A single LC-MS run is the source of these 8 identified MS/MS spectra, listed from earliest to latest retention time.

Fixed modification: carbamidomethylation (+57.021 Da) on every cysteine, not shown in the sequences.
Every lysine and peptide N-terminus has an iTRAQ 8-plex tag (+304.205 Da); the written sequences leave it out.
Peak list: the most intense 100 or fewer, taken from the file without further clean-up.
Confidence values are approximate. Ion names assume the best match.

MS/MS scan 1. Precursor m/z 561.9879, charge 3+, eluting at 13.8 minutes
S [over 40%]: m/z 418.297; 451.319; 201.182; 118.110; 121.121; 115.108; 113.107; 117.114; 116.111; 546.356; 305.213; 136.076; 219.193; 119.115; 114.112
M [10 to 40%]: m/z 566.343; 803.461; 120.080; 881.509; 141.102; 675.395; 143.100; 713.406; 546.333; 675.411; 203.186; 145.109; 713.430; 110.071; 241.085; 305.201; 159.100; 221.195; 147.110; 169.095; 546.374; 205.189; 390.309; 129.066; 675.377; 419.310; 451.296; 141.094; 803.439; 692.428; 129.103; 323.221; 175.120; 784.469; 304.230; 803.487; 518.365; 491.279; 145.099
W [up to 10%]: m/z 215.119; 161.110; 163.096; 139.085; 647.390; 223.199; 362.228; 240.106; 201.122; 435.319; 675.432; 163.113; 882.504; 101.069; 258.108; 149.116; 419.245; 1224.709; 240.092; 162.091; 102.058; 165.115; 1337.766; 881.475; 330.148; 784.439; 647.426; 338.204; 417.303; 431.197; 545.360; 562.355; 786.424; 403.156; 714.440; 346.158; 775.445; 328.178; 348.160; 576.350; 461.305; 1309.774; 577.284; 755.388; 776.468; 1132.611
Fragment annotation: 451.319: y1; 566.343: y2; 713.406: y3; 784.439: y4; 881.509: y5; 418.297: b1; 546.356: b2; 675.395: b3; 803.461: b4; 786.424: b4-NH3; 390.309: a1; 518.365: a2; 647.390: a3; 305.213: cleaved tag; 113.107: reporter ion; 114.112: reporter ion; 115.108: reporter ion; 116.111: reporter ion; 117.114: reporter ion; 118.110: reporter ion; 119.115: reporter ion; 121.121: reporter ion
Sequence: LQEQPAFDK (firm)

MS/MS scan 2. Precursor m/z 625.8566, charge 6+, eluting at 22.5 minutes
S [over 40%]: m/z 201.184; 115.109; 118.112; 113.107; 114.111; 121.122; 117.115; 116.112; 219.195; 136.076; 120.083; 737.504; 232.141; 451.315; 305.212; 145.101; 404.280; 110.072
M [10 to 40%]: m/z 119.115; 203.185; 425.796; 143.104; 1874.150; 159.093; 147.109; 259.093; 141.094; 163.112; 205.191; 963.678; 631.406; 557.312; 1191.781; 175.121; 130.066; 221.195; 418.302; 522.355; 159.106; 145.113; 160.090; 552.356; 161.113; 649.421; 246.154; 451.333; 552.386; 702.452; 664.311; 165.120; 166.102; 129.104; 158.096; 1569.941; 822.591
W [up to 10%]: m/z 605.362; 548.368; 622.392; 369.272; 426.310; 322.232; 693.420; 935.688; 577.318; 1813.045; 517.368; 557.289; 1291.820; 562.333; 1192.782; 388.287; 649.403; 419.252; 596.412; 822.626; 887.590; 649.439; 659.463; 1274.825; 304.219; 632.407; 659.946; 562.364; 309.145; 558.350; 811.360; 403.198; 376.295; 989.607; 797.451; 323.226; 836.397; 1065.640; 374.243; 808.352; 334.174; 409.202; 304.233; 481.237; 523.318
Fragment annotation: 451.315: y1; 552.356: y2; 649.421: y3; 577.318: y12³⁺; 737.504: b1; 425.796: b2²⁺; 963.678: b3; 1191.781: b5; 1569.941: b9; 1813.045: b11; 631.406: y3-H2O; 1274.825: b6-H2O; 822.591: a2; 935.688: a3; 110.072: imm(H); 136.076: imm(Y); 159.093: imm(W); 305.212: cleaved tag; 113.107: reporter ion; 114.111: reporter ion; 115.109: reporter ion; 116.112: reporter ion; 117.115: reporter ion; 118.112: reporter ion; 119.115: reporter ion; 121.122: reporter ion; 632.407: y3-H2O 13C; 1192.782: b5 13C
Sequence: KIIIDTYGGWGAHGGGAFSGKDPTK (good)

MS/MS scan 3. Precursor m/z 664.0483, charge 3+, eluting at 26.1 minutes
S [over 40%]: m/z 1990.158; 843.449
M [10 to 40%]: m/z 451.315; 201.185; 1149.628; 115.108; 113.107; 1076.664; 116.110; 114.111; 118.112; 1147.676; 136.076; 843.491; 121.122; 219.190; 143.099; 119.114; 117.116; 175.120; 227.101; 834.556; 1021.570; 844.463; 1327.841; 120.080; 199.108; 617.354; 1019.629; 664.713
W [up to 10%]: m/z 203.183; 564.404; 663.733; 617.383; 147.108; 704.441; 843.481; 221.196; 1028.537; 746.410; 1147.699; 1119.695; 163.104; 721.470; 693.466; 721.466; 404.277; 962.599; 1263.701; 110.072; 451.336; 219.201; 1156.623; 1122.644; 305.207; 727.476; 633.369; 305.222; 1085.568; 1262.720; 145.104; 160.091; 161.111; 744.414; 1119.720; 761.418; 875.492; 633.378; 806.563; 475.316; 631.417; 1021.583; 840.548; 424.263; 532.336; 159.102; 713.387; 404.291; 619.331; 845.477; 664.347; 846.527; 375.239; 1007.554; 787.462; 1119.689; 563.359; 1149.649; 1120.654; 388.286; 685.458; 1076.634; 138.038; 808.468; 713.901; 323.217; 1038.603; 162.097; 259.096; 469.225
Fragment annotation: 175.120: y1; 375.239: y3; 617.354: y5; 746.410: y6; 843.449: y7; 1028.537: y10; 1085.568: y11; 1156.623: y12; 721.466: b3; 834.556: b4; 962.599: b6; 1019.629: b7; 1076.664: b8; 1147.699: b9; 808.468: b13²⁺; 704.441: b3-NH3; 693.466: a3; 806.563: a4; 1119.695: a9; 1990.158: prec; 113.107: reporter ion; 114.111: reporter ion; 115.108: reporter ion; 116.110: reporter ion; 117.116: reporter ion; 118.112: reporter ion; 119.114: reporter ion; 121.122: reporter ion
Sequence: RFLIAGGGAPEIELSR (firm)

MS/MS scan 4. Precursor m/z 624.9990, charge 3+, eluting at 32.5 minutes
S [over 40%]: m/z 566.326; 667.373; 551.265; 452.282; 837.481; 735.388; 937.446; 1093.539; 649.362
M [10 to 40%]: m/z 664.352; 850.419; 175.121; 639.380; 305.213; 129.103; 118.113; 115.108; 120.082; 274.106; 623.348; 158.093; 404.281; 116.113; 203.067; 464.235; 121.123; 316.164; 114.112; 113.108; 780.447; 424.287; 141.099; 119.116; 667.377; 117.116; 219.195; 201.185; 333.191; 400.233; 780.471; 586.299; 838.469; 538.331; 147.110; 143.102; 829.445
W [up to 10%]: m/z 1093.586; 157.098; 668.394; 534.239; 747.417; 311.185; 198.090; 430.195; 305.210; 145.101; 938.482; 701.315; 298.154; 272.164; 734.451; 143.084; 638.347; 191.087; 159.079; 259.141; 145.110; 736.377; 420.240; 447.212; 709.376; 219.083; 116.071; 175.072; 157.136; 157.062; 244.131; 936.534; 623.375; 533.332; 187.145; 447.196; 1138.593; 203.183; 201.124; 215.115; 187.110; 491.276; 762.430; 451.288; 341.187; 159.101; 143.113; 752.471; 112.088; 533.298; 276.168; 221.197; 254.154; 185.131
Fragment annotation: 175.121: y1; 276.168: y2; 333.191: y3; 464.235: y4; 551.265: y5; 664.352: y6; 735.388: y7; 850.419: y8; 937.446: y9; 1093.539: y11; 452.282: b1; 566.326: b2; 667.373: b3; 780.447: b4; 837.481: b5; 936.534: b6; 1138.593: b8; 158.093: y1-NH3; 259.141: y2-NH3; 316.164: y3-NH3; 447.196: y4-NH3; 534.239: y5-NH3; 649.362: b3-H2O; 424.287: a1; 538.331: a2; 639.380: a3; 129.103: GV-CO internal; 157.098: GV internal; 157.136: AI-CO internal; 159.079: GT internal; 175.072: SD-CO internal; 185.131: AI internal; 187.110: VS internal; 191.087: SM-CO internal; 201.124: IS internal; 203.067: SD internal; 219.083: SM internal; 244.131: GVS internal; 254.154: TIG-H2O internal; 272.164: TIG internal; 274.106: SDA internal; 112.088: imm(R-NH3); 305.213: cleaved tag; 113.108: reporter ion; 114.112: reporter ion; 115.108: reporter ion; 116.113: reporter ion; 117.116: reporter ion; 118.113: reporter ion; 119.116: reporter ion; 121.123: reporter ion
Sequence: FNTIGVSDAISMGTR (firm)

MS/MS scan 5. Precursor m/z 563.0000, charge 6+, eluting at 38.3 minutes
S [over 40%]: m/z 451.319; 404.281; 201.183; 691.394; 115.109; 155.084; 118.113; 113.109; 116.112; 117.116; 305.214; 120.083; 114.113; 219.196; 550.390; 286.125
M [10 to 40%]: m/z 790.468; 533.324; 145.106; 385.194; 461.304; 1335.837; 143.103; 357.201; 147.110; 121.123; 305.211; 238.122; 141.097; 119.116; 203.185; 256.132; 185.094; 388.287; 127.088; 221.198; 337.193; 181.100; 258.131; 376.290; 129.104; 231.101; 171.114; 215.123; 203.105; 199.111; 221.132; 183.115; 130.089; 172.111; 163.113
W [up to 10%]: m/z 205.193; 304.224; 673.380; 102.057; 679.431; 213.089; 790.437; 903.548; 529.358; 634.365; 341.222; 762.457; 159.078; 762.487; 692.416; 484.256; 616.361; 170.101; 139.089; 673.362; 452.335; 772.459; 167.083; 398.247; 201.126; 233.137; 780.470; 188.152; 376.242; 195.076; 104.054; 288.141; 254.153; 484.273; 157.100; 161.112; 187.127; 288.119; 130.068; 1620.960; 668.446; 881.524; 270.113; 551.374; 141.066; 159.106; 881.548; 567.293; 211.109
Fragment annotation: 451.319: y1; 550.390: y2; 679.431: y3; 780.470: y4; 881.524: y5; 404.281: b1; 533.324: b2; 634.365: b3; 691.394: b4; 790.468: b5; 903.548: b6; 1335.837: b7; 1620.960: b10; 616.361: b3-H2O; 673.380: b4-H2O; 772.459: b5-H2O; 376.290: a1; 286.125: PGM internal; 288.119: ETG internal; 385.194: PGMV internal; 484.256: PGMVV internal; 102.057: imm(E); 104.054: imm(M); 305.214: cleaved tag; 113.109: reporter ion; 114.113: reporter ion; 115.109: reporter ion; 116.112: reporter ion; 117.116: reporter ion; 118.113: reporter ion; 119.116: reporter ion
Sequence: VETGVLKPGMVVTFGPTGLTTEVK (firm)

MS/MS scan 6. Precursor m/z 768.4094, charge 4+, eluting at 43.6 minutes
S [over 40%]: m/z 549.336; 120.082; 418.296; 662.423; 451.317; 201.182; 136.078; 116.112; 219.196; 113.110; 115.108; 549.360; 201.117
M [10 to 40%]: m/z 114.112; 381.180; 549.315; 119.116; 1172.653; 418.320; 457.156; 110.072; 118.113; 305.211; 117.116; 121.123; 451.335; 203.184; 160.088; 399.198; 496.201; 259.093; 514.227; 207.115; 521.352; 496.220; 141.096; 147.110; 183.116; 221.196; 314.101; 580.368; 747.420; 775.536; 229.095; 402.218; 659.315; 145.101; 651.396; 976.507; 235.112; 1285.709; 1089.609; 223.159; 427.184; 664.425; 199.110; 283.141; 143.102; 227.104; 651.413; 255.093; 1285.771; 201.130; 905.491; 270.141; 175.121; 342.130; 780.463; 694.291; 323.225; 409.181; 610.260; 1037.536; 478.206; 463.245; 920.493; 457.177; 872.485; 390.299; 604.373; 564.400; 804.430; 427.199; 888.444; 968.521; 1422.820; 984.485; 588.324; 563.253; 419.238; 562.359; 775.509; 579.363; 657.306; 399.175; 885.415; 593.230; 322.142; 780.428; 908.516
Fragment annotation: 175.121: y1; 419.238: y3; 747.420: y7; 804.430: y8; 905.491: y9; 976.507: y10; 1089.609: y11; 920.493: y18²⁺; 418.296: b1; 549.336: b2; 662.423: b3; 775.509: b4; 402.218: y3-NH3; 888.444: y9-NH3; 1172.653: y12-CH4SO; 390.299: a1; 521.352: a2; 283.141: PNA internal; 342.130: PED internal; 457.156: PEDD internal; 110.072: imm(H); 113.110: reporter ion; 114.112: reporter ion; 115.108: reporter ion; 116.112: reporter ion; 117.116: reporter ion; 118.113: reporter ion; 119.116: reporter ion; 121.123: reporter ion
Sequence: IMLLPEDDPNAAHIM[Oxidation]IATGTGVAPFR (firm)

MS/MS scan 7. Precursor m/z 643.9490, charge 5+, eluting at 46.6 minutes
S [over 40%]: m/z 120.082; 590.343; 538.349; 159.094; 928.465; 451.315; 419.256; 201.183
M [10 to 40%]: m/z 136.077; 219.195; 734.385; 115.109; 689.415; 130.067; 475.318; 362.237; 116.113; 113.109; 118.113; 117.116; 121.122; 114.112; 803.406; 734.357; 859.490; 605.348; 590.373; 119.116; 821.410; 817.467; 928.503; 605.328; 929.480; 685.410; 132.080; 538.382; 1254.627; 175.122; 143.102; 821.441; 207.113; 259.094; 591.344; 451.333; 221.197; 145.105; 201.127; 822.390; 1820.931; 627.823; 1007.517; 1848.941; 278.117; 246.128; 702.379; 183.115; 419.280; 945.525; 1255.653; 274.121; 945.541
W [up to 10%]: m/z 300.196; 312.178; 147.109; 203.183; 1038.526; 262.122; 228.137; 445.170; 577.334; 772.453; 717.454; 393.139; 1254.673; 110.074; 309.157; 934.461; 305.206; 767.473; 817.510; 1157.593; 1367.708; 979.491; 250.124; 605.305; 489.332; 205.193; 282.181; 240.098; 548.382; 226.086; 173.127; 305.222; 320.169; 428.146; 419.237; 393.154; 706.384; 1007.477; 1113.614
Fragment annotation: 175.122: y1; 312.178: y2; 702.379: y5; 928.465: y7; 1157.593: y9; 1254.627: y10; 627.823: y10²⁺; 1367.708: y11; 362.237: b1; 475.318: b2; 590.343: b3; 689.415: b4; 817.467: b5; 945.525: b6; 1038.526: y8-H2O; 1255.653: y21-NH3²⁺; 928.503: b6-NH3; 1113.614: b8-H2O; 393.139: NYD internal; 110.074: imm(H); 136.077: imm(Y); 113.109: reporter ion; 114.112: reporter ion; 115.109: reporter ion; 116.113: reporter ion; 117.116: reporter ion; 118.113: reporter ion; 119.116: reporter ion; 121.122: reporter ion; 591.344: b3 13C
Sequence: GIDVQQVSLVINYDLPTQPENYLHR (firm)

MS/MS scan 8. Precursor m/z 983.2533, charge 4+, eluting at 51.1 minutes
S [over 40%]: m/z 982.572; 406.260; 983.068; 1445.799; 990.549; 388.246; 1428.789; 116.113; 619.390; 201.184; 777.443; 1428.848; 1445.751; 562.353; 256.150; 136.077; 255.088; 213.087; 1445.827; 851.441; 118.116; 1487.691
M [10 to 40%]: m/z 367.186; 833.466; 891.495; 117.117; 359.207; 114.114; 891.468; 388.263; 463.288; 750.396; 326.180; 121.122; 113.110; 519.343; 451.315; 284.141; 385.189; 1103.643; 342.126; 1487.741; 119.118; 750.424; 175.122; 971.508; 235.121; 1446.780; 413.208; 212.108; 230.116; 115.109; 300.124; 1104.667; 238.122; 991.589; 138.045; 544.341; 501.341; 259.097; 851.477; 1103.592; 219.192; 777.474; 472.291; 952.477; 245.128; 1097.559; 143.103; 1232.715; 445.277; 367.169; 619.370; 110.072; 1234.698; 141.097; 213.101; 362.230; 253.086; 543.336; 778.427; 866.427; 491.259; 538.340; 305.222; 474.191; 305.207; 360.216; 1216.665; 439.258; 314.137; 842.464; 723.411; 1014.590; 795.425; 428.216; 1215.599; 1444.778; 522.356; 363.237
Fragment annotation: 175.122: y1; 359.207: y3; 472.291: y4; 543.336: y5; 777.443: y7; 891.468: y8; 990.549: y9; 1103.643: y10; 1428.789: y13; 362.230: b1; 463.288: b2; 562.353: b3; 619.370: b4; 750.424: b5; 851.477: b6; 1487.691: b11; 245.128: y2-NH3; 445.277: b2-H2O; 544.341: b3-H2O; 833.466: b6-H2O; 1097.559: b8-H2O; 300.124: SPD internal; 385.189: PWT internal; 413.208: ISPD internal; 439.258: PDII internal; 110.072: imm(H); 136.077: imm(Y); 113.110: reporter ion; 114.114: reporter ion; 115.109: reporter ion; 116.113: reporter ion; 117.117: reporter ion; 118.116: reporter ion; 119.118: reporter ion; 121.122: reporter ion
Sequence: GTVGMTYTQEDMPWTIEGISPDIIVNPHAIPSR (firm)

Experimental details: Sampled organism(s): Arachis hypogaea. Sample conditions: run type: fraction series; material: shell; extract: high-pH reversed-phase peptide fraction; itraq channels: mixed treatment conditions. Cleavage enzyme: trypsin. The peptides were measured on TripleTOF 5600.